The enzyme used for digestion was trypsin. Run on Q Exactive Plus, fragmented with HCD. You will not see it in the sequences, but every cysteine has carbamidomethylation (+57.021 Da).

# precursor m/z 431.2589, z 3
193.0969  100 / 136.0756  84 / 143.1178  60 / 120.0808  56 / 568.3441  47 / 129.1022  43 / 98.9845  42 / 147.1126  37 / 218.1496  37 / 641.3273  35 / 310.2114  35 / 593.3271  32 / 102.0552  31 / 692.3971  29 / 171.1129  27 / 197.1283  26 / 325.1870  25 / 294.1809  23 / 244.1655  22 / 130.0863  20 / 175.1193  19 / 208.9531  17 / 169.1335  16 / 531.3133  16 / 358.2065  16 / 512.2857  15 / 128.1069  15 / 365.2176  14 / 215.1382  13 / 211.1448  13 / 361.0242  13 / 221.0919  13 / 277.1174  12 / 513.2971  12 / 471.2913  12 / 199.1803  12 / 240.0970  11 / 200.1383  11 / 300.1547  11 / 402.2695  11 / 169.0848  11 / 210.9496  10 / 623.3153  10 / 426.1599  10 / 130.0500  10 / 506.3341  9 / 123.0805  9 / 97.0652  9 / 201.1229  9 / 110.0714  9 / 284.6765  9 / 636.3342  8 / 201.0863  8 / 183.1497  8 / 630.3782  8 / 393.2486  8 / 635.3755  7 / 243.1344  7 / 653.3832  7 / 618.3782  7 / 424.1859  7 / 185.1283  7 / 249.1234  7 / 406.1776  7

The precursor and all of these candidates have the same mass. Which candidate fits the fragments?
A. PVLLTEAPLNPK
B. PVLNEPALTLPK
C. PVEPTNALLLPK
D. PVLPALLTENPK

Answer: A

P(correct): 99%
Fragment ions: [(568.3441, "y5"), (129.1022, "y1-H2O"), (147.1126, "y1"), (310.2114, "b3"), (102.0552, "Imm-E"), (197.1283, "b2"), (325.1870, "internal PLN"), (244.1655, "y2"), (130.0863, "y1-NH3"), (169.1335, "a2"), (358.2065, "y3"), (471.2913, "y4"), (506.3341, "b5-H2O"), (284.6765, "y5++"), (635.3755, "b6-H2O"), (653.3832, "b6")]